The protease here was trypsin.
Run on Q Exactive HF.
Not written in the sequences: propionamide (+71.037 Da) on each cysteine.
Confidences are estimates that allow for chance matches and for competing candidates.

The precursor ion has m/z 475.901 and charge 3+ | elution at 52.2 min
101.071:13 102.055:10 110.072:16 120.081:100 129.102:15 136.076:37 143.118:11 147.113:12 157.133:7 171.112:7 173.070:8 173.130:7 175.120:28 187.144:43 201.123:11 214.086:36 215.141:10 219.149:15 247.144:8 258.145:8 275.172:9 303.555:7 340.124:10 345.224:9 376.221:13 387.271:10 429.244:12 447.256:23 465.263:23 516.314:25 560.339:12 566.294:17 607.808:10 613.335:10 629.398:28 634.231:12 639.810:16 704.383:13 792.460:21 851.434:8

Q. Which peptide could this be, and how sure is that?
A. FM(ox)SDHYLEVLR
Match confidence: 99%

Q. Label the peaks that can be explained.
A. 175.120 is y1, 387.271 is y3, 516.314 is y4, 629.398 is y5, 792.460 is y6, 465.263 is y7++, 566.294 is y9++, 639.810 is y10++, 634.231 is b5, 607.808 is y10-CH4SO++, 340.124 is internal-SDH, 102.055 is imm E, 110.072 is imm H, 120.081 is imm F, 136.076 is imm Y

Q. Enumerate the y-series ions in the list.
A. y1, y3, y4, y5, y6, y7, y9 and y10.

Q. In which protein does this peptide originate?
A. Kelch repeat and BTB domain containing 11 (KBTBD11, E1BF13), residues 271 to 281.

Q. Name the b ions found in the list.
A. b5.